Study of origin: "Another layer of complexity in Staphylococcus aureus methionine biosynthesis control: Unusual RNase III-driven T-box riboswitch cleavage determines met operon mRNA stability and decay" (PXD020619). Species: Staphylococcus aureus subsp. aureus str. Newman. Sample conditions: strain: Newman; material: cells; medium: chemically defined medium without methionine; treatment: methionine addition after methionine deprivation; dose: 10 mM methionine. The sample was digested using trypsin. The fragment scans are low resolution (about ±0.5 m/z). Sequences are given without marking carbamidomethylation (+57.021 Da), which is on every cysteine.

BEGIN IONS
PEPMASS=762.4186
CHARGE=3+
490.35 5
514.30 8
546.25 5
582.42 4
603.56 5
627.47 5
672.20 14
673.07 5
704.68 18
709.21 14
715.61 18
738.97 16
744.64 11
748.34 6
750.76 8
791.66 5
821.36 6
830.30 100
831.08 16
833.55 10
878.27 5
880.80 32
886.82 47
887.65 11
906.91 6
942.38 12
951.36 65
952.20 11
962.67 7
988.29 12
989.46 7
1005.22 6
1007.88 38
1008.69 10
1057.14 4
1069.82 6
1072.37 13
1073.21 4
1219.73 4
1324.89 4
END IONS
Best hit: AAELELPLTKEEKETLIAMR (firm, 99%)
PTMs: none | Precursor error: -0.4 ppm | Cleavages seen: 12 of 19 | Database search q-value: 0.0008 | Precursor neutral mass: 2284.234 Da | Stretches of unproven order: P7-K10, I17-R20
Peaks accounted for: 490.35 is y4, 514.30 is b5, 603.56 is y5, 627.47 is b6, 672.20 is y17+++, 704.68 is y6 or b19+++, 738.97 is y19+++, 791.66 is b14++, 830.30 is y14++, 833.55 is y7, 886.82 is y15++, 942.38 is y16-H2O++, 951.36 is y16++, 1007.88 is y17++, 1072.37 is y18++, 1219.73 is y10, 1324.89 is b12